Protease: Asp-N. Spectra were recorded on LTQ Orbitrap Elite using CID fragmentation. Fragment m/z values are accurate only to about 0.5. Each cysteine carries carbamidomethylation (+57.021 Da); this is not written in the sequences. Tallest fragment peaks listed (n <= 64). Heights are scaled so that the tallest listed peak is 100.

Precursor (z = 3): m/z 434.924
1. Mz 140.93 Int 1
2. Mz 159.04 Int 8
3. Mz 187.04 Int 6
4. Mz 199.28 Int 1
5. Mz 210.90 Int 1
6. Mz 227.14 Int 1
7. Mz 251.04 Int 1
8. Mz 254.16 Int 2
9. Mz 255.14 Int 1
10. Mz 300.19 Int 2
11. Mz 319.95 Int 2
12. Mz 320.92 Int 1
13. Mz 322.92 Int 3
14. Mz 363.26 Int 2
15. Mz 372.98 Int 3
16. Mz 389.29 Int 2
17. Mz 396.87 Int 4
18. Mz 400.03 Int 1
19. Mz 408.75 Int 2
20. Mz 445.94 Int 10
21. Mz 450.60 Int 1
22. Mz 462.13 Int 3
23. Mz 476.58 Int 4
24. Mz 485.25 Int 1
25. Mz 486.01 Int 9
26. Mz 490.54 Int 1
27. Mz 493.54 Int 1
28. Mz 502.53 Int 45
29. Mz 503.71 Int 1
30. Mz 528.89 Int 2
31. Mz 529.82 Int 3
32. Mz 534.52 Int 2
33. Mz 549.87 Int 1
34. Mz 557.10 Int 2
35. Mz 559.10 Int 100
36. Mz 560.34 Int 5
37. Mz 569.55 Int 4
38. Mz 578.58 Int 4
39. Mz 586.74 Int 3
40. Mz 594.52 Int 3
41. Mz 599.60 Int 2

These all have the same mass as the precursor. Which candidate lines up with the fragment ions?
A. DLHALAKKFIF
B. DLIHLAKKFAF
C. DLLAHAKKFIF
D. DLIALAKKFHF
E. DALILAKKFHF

Option E. b and y ions matched: 3 for A, 3 for B, 4 for C, 7 for D and 11 for E.

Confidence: 99%
Peak labels: y(6) 2+ (389.29); y(7) 2+ (445.94); y(8) 2+ (502.53); y(9) 2+ (559.10); y(10) 2+ (594.52); b(2) (187.04); b(3) (300.19); b(10) 2+ (569.55); a(2) (159.04)